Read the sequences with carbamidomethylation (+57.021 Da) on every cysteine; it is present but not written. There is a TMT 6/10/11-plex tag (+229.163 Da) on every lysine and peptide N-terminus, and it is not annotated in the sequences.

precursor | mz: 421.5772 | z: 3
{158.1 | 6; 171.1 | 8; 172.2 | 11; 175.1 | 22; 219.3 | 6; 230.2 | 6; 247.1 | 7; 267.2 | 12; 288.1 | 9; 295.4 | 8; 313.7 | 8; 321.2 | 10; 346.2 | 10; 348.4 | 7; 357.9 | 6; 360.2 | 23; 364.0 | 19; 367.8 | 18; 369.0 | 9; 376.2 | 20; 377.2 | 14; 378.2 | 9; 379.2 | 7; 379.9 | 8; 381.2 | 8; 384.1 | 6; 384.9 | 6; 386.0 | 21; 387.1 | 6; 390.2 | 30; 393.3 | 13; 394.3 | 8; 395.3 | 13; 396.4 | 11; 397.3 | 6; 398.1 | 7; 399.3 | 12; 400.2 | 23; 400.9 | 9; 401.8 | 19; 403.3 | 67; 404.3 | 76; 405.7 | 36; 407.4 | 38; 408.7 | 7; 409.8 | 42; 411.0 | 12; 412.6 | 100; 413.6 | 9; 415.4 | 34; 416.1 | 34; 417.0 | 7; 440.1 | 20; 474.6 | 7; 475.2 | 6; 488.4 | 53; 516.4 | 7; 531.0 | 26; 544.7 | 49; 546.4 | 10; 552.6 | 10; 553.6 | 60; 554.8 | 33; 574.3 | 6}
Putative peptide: FRGEQQLR, 0.99
Calculated monoisotopic mass: 1261.7094 Da | Precursor mass error: +0.3 ppm | Intensity explained: 19% | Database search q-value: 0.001 | Protein match: 2-oxoglutarate and iron-dependent oxygenase domain-containing protein 2 (OGFOD2, Q6N063) | Protein's organism: Homo sapiens | Measured neutral mass: 1261.710 Da | Order taken from the database: F1-R2, G3-E4
Peak labels:
y1+: 175.1
y2+: 288.1
y3+: 416.1
b2++: 267.2
b4++: 360.2
b6++: 488.4
b7++: 544.7
y1-NH3+: 158.1
y3-NH3+: 399.3
y3+ isotope: 417.0

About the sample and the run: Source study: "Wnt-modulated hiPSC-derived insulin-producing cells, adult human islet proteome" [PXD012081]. Derived from Homo sapiens. Experimental condition: run type: fraction series; material: hiPSC-derived pancreatic endocrine cells and adult pancreatic islets (mixed in TMT pool); extract: basic pH reversed-phase peptide fraction. Digestion enzyme: trypsin. Acquisition details: instrument Orbitrap Fusion, fragmentation CID. MS2 resolution: low (0.5 m/z tolerance).